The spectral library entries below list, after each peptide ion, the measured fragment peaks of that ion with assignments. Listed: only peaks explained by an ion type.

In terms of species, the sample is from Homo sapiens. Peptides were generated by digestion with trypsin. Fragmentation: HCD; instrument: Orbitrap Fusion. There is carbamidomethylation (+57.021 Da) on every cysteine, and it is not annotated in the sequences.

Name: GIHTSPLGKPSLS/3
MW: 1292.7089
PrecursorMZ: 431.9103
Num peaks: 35
143.117 7 a2
157.097 16 internal SP-CO
167.081 21 internal SP-H2O
185.092 36 internal SP
186.123 20 internal GK
201.123 10 y2-H2O
219.134 12 y2
221.103 11 internal HT-H2O
239.113 14 internal HT
268.165 6 internal PLG
280.166 32 internal SPL-H2O
290.161 32 b3-H2O
297.155 16 b6 2+
298.177 29 internal SPL
308.135 9 internal HTS-H2O
308.172 51 b3
326.145 10 internal HTS
370.207 6 internal GKPS
385.208 14 y4-H2O
391.208 19 b4-H2O
396.260 9 internal PLGK
403.219 92 y4
409.219 28 b4
426.271 6 internal KPSL
468.258 12 a5
478.241 100 b5-H2O
496.251 68 b5
570.322 9 y6-H2O
575.294 13 b6-H2O
588.336 59 y6
593.307 11 b6
701.421 8 y7
706.385 8 b7
745.400 9 b8-H2O
763.413 18 b8
Certainty: 99%

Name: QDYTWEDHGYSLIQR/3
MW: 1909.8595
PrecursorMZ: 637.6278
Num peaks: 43
136.076 47 imm Y
159.092 12 imm W
175.119 9 y1
195.088 3 internal HG
216.099 3 a2
225.098 2 internal DH-CO
226.081 10 b2-H2O
227.066 6 b2-NH3
237.123 5 internal YT-CO
244.093 7 b2
253.093 7 internal DH
260.140 5 internal TW-CO
265.117 3 internal YT
286.151 3 y2-NH3
288.134 6 internal TW
303.177 8 y2
390.131 6 b3-NH3
416.262 13 y3
478.259 2 y8-H2O 2+
487.264 29 y8 2+
490.195 5 b4-H2O
491.181 11 b4-NH3
529.342 9 y4
544.780 13 y9 2+
557.717 5 b9-H2O 2+
600.293 16 y10-H2O 2+
609.299 16 y10 2+
616.377 37 y5
631.623 19 p-H2O 3+
693.829 20 y11-NH3 2+
702.339 35 y11 2+
743.856 6 y12-H2O 2+
752.862 23 y12 2+
779.441 31 y6
805.317 5 b6-H2O
819.436 3 y7-NH3
834.396 10 y13 2+
836.462 100 y7
891.909 4 y14 2+
920.344 22 b7-H2O
973.521 24 y8
1088.546 18 y9
1217.600 12 y10
Certainty: 99%